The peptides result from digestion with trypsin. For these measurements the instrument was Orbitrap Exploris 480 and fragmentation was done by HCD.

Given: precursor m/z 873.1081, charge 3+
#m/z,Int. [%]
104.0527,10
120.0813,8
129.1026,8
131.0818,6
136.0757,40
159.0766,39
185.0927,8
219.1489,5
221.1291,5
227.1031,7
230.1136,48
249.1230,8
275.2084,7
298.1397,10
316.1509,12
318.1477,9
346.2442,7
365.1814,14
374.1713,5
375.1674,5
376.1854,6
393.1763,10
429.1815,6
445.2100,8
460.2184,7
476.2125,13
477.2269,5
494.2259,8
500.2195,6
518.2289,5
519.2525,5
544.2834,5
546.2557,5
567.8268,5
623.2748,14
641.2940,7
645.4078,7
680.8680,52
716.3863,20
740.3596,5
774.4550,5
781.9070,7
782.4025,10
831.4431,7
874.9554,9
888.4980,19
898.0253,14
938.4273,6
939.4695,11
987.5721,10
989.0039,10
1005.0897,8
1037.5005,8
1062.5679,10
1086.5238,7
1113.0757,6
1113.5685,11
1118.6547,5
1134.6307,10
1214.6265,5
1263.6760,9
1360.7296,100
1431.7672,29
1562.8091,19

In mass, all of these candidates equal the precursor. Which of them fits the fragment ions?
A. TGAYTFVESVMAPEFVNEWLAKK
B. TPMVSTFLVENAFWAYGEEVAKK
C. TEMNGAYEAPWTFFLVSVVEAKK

A - TGAYTFVESVMAPEFVNEWLAKK. The b and y ion matches total 26 for A, 2 for B and 2 for C.

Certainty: 99%
Ion assignments: 275.2084 (y(2)), 346.2442 (y(3)), 645.4078 (y(5)), 774.4550 (y(6)), 888.4980 (y(7)), 987.5721 (y(8)), 1134.6307 (y(9)), 567.8268 (y(9)^2+), 1263.6760 (y(10)), 1360.7296 (y(11)), 680.8680 (y(11)^2+), 1431.7672 (y(12)), 716.3863 (y(12)^2+), 1562.8091 (y(13)), 781.9070 (y(13)^2+), 831.4431 (y(14)^2+), 874.9554 (y(15)^2+), 939.4695 (y(16)^2+), 989.0039 (y(17)^2+), 1113.0757 (y(19)^2+), 159.0766 (b(2)), 230.1136 (b(3)), 393.1763 (b(4)), 494.2259 (b(5)), 641.2940 (b(6)), 740.3596 (b(7)), 129.1026 (y(1)-H2O), 375.1674 (b(4)-H2O), 476.2125 (b(5)-H2O), 623.2748 (b(6)-H2O), 938.4273 (b(9)-H2O), 1037.5005 (b(10)-H2O), 131.0818 (a(2)), 365.1814 (a(4)), 221.1291 (int(TF-CO)), 227.1031 (int(PE)), 249.1230 (int(TF)), 298.1397 (int(APE)), 316.1509 (int(VES)), 318.1477 (int(SVM)), 374.1713 (int(PEF)), 376.1854 (int(FVE)), 429.1815 (int(MAPE)), 445.2100 (int(APEF)), 104.0527 (M immonium), 120.0813 (F immonium), 136.0757 (Y immonium), 782.4025 (y(13)^2+ 13C), 1113.5685 (y(19)^2+ 13C)